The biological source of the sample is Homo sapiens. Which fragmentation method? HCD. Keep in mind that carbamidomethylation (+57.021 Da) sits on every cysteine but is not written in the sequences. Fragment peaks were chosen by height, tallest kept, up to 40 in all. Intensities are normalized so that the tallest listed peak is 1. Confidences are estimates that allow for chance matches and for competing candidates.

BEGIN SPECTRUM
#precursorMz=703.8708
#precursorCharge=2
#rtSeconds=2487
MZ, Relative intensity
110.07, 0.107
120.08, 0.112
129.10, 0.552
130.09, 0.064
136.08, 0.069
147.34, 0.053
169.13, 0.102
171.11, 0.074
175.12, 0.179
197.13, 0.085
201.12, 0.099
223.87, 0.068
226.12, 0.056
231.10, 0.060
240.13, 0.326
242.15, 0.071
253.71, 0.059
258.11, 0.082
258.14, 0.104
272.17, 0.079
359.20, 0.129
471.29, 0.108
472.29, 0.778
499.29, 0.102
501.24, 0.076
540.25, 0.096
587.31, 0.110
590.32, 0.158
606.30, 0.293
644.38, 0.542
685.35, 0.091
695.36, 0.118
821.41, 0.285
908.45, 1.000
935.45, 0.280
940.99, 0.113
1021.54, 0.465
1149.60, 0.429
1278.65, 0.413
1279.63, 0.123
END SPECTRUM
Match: KEQLSSFDISPR [confident, 99%]
PTMs: none
Molecular formula: C61H99N17O21
Monoisotopic mass: 1405.7201 Da
Precursor error: +4.9 ppm
Explained intensity: 65%
Source protein: Basic helix-loop-helix ARNT-like protein 2 (BMAL2, Q8WYA1)
Residues: 240-251
Observed mass: 1405.727 Da
Assigned peaks:
  908.45 y8
  472.29 y4
  1021.54 y9
  1149.60 y10
  1278.65 y11
  240.13 b2-H2O
  821.41 y7
  935.45 b8
  175.12 y1
  359.20 y3
  695.36 precursor-NH3++
  120.08 immonium F
  587.31 y5
  471.29 a4
  258.14 b2
  499.29 b4
  201.12 int LS
  258.11 int EQ
  272.17 y2
  242.15 int QL